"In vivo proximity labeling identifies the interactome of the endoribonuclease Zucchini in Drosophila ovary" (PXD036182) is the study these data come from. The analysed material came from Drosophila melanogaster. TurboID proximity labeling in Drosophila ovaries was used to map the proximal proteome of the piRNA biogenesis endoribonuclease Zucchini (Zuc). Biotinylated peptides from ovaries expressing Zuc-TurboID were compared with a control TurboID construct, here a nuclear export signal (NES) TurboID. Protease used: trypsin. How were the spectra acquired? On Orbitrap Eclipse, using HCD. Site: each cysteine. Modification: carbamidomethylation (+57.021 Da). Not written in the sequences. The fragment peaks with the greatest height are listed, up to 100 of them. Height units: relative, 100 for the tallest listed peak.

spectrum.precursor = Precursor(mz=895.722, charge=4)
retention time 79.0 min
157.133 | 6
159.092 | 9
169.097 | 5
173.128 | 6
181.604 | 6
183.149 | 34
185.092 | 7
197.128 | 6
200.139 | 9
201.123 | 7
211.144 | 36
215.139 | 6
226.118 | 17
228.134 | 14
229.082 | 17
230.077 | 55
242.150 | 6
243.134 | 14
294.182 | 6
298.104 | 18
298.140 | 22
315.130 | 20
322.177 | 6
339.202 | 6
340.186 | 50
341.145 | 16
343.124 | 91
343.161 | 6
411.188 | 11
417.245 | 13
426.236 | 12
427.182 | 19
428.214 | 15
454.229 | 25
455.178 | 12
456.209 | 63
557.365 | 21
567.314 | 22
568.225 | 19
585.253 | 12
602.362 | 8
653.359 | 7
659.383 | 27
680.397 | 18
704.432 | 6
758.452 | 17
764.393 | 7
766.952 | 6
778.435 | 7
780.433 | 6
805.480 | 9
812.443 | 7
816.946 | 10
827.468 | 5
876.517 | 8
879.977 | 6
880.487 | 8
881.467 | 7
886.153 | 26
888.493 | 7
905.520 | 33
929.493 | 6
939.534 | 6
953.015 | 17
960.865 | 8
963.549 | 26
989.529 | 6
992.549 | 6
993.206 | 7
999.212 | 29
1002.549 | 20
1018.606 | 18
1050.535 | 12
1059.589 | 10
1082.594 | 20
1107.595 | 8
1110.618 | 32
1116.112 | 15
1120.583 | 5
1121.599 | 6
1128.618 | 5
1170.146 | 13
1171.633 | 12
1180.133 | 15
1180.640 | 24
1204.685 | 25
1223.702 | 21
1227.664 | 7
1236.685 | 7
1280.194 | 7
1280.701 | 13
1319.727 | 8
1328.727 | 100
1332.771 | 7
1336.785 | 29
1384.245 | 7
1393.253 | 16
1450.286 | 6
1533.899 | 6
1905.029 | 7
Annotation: 1328.73: y(25)++; 343.12: b(3); 456.21: b(4); 230.08: DN internal; 340.19: LEP internal; 211.14: PL internal; 183.15: PL-CO internal; 905.52: y(10); 999.21: y(28)+++; 659.38: y(8); 886.15: y(25)+++; 454.23: NLEP internal; 1204.69: y(12); 1180.64: y(22)++ iso1; 1002.55: y(19)++; 315.13: a(3); 568.23: b(5)-NH3; 1018.61: y(11); 229.08: b(2); 758.45: y(9); 953.02: y(18)++; 1393.25: y(26)++; 428.21: a(4); 1116.11: y(21)++; 1180.13: y(22)++; 228.13: NL internal; 243.13: LE internal; 417.25: y(5); 1280.70: y(24)++ iso1; 426.24: PSLQ internal; 585.25: b(5); 1171.63: y(22)-NH3++; 200.14: NL-CO internal; 159.09: Imm-W; 1107.60: y(21)-NH3++; 602.36: y(7); 1319.73: y(25)-H2O++; 653.36: PSLQNL internal; 1905.03: y(18); 1236.69: y(23)++; 888.49: y(17)++; 1332.77: y(13); 201.12: SL internal; 1384.25: y(26)-H2O++; 185.09: PS internal; 1280.19: y(24)++; 322.18: LEP-H2O internal; 343.16: DNL internal; 242.15: LQ internal; 766.95: y(15)++; 215.14: LE-CO internal; 173.13: SL-CO internal; 879.98: y(17)-NH3++
Match: [Acetyl]-ADNLEPLEPSLQNLVEQDSLKWIFVGGKGGVGK
P(correct): 0.99
PTMs: acetylation on the N-terminus
Elemental formula: C161H255N41O51
Monoisotopic mass: 3578.8621 Da
Intensity explained: 66%
Protein match: ATPase ASNA1 homolog (CG1598, Q7JWD3)
Residues: 2-34
Residues the ladder does not order: A1-D2, P6-L7, N13-L14, Q17-D18, S19-L20, G27-K28, G29-K33